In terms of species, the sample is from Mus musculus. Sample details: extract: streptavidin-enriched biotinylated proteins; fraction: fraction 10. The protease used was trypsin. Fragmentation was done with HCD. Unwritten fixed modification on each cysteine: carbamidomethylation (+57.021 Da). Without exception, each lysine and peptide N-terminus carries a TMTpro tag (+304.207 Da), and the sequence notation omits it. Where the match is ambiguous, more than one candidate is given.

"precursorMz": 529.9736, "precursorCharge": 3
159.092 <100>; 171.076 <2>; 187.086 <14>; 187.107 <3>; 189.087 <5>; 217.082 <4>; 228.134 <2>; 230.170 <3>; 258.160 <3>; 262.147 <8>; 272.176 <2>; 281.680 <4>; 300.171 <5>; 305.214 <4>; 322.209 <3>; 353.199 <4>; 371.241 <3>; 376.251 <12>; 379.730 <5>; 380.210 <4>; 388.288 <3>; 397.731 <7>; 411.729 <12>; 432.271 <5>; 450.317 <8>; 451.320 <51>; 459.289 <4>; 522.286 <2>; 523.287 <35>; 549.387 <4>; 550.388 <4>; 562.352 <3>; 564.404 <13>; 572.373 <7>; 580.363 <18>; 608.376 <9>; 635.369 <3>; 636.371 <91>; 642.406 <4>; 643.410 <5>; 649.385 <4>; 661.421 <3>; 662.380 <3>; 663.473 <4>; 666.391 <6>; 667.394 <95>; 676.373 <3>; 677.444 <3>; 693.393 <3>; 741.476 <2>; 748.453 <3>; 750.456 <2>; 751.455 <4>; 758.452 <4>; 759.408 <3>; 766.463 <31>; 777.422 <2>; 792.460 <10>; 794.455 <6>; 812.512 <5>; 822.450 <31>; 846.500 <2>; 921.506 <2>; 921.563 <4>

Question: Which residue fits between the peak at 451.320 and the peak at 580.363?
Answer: A difference of 129.043 is observed; it matches glutamate (E), residue mass 129.043.

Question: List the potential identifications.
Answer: AM[+15.9949]LWVSEK (99%)

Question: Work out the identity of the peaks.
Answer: {"451.320": "y(1)", "580.363": "y(2)", "667.394": "y(3)", "766.463": "y(4)", "376.251": "b(1)", "523.287": "b(2)", "636.371": "b(3)", "822.450": "b(4)", "562.352": "y(2)-18", "281.680": "y(2)-18^2+", "649.385": "y(3)-18", "748.453": "y(4)-18", "459.289": "b(2)-64", "572.373": "b(3)-64", "758.452": "b(4)-64", "608.376": "a(3)", "794.455": "parent^2+", "187.107": "VS internal", "189.087": "SE-28 internal", "217.082": "SE internal", "272.176": "LW-28 internal", "300.171": "LW internal", "159.092": "immonium W", "305.214": "cleaved tag"}

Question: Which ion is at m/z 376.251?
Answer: m/z 376.251: b(1), the first residue (A), charge 1+.

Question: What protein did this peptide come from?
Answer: ATP-dependent 6-phosphofructokinase, liver type (Pfkl, P12382), residues 682 to 689.

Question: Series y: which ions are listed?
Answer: y1, y2, y3 and y4.